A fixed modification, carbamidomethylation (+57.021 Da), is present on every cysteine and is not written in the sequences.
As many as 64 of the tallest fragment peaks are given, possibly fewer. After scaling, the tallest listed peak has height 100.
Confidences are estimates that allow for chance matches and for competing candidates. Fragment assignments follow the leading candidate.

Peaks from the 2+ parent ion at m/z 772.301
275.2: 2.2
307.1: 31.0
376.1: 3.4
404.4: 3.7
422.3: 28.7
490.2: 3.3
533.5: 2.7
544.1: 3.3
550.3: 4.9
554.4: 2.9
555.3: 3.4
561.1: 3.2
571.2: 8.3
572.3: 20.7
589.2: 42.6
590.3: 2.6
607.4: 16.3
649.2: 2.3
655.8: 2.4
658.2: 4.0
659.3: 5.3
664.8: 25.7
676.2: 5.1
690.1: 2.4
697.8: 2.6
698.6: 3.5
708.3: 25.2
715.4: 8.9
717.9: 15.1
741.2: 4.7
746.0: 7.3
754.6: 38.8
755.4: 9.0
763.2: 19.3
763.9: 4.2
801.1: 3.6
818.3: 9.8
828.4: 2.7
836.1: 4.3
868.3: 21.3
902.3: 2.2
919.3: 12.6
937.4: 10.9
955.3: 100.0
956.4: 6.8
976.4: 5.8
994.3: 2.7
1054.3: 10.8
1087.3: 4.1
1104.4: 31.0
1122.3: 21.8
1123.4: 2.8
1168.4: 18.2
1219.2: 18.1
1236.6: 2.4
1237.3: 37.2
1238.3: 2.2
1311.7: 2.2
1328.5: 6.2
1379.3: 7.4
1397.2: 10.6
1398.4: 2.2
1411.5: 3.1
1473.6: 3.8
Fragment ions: y2 at 307.1, b3 at 376.1, y3 at 422.3, b4 at 490.2, y4 at 550.3, b5-H2O at 571.2, b5-NH3 at 572.3, b5 at 589.2, y5 at 607.4, y11-H2O++ at 655.8, b6-H2O at 658.2, b6-NH3 at 659.3, y11++ at 664.8, b6 at 676.2, y6 at 708.3, y12++ at 715.4, prec-H2O++ at 763.2, b7-H2O at 818.3, y7 at 868.3, b8-H2O at 919.3, b8 at 937.4, y8 at 955.3, y8 isotope at 956.4, b9-H2O at 976.4, b9 at 994.3, y9 at 1054.3, b10-H2O at 1104.4, b10 at 1122.3, b10 isotope at 1123.4, y10 at 1168.4, b11 at 1237.3, b11 isotope at 1238.3, y11 at 1328.5, y12-H2O at 1411.5
Sequence: NTCNVSCTGQN(+0.98)CK
Match confidence: 0.90
Lower-ranked matches: NTCNVSCTGQ(+0.98)NCK (0.05)
Formula: C56H94N20O25S3
Matched intensity: 76%
Organism: Nephila pilipes
Observed mass: 1542.587 Da
Stretches of unproven order: C12-K13

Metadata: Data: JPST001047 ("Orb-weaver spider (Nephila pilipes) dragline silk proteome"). The sample was prepared from Nephila pilipes. The proteins were cleaved with trypsin. Recorded on LTQ Orbitrap. Fragments were measured at unit resolution, so match them within 0.5 m/z.